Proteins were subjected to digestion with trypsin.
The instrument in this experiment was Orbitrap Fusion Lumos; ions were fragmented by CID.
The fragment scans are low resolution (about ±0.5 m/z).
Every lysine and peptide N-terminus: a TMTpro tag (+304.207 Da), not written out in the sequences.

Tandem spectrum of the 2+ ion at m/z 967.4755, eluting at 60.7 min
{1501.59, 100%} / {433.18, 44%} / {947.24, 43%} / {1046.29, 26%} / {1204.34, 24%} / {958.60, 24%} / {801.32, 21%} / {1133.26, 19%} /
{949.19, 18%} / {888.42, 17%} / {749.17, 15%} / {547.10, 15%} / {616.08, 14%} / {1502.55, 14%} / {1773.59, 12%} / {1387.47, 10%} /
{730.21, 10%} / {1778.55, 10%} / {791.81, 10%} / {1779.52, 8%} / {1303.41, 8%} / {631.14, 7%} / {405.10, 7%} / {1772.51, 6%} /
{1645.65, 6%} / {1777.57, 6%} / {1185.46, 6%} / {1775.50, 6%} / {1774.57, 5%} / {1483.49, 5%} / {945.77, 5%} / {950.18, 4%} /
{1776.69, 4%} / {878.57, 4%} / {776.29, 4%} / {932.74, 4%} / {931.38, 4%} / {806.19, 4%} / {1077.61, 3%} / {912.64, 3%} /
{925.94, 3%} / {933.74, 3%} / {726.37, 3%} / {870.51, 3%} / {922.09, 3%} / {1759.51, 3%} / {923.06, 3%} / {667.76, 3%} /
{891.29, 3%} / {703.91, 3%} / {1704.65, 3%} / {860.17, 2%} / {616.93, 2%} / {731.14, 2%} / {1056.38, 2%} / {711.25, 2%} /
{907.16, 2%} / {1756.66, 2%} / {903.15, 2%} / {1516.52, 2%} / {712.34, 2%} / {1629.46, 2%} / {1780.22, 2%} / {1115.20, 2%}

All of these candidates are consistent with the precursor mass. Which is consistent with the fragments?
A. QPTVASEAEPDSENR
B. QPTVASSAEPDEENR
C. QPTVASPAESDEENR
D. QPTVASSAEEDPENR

C, peptide QPTVASPAESDEENR.

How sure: high
Marked peaks: a1 = 405.10, b1 = 433.18, y4 = 547.10, b3 = 631.14, b4 = 730.21, y6 = 749.17, b5 = 801.32, y7-H2O = 860.17, b6 = 888.42, y8 = 949.19, y8+i = 950.18, precursor-H2O^2 = 958.60, y9 = 1046.29, b8 = 1056.38, y10 = 1133.26, b9 = 1185.46, y11 = 1204.34, y12 = 1303.41, b11 or y13-NH3 = 1387.47, y14-H2O = 1483.49, y14 = 1501.59, y14+i = 1502.55, b12 = 1516.52, b13 = 1645.65